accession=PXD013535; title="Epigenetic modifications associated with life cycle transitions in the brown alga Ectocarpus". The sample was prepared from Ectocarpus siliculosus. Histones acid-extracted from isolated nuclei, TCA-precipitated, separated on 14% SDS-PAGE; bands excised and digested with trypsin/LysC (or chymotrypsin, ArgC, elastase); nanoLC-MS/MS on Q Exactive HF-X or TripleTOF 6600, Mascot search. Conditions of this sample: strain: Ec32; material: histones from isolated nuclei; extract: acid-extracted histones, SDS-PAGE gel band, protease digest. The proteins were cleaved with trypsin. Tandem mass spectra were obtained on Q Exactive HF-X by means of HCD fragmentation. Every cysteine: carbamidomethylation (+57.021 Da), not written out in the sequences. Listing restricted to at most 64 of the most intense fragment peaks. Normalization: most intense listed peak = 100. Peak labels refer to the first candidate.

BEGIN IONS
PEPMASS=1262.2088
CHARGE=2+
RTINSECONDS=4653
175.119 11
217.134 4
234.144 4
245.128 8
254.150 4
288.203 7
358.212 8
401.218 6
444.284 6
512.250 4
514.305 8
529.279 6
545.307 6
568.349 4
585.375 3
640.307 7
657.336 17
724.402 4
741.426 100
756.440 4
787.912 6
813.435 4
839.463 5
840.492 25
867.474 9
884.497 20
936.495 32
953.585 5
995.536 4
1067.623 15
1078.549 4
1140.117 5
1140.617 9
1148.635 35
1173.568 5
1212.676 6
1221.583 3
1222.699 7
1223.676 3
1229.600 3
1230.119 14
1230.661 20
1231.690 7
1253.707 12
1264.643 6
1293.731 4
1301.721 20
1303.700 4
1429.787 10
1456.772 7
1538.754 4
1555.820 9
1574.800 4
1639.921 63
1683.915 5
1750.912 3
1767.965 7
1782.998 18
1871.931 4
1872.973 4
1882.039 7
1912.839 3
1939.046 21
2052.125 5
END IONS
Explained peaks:
175.12: y1
217.13: int(PF-CO)
245.13: int(PF)
288.20: y2
358.21: int(PFL)
529.28: int(PFLGN)
545.31: y4
568.35: b5-NH3
585.38: b5
657.34: int(PFLGNQ)
724.40: y6-NH3
741.43: y6
756.44: b7
840.49: y7
867.47: b8-NH3
884.50: b8
953.59: y8
1067.62: y9
1140.12: y20-NH3²⁺
1140.62: y20-NH3²⁺ 13C
1148.64: y20²⁺
1212.68: y21²⁺
1222.70: b11
1253.71: precursor-NH3²⁺
1293.73: b12
1301.72: y11
1429.79: y12
1456.77: b13
1639.92: y14
1683.92: b15
1767.97: y15
1783.00: b16
1882.04: y16
1939.05: y17
2052.13: y18
Proposed sequence: VKPFLGNQPLQAYNIVPVQELR (secure)
Elemental formula: C117H187N31O31 | Theoretical neutral mass: 2522.4009 Da | Precursor error: +0.8 ppm | Cleavages seen: 17 of 21 | From protein: Insulysin (Esi_0007_0230, D8LRX2) | Measured neutral mass: 2522.403 Da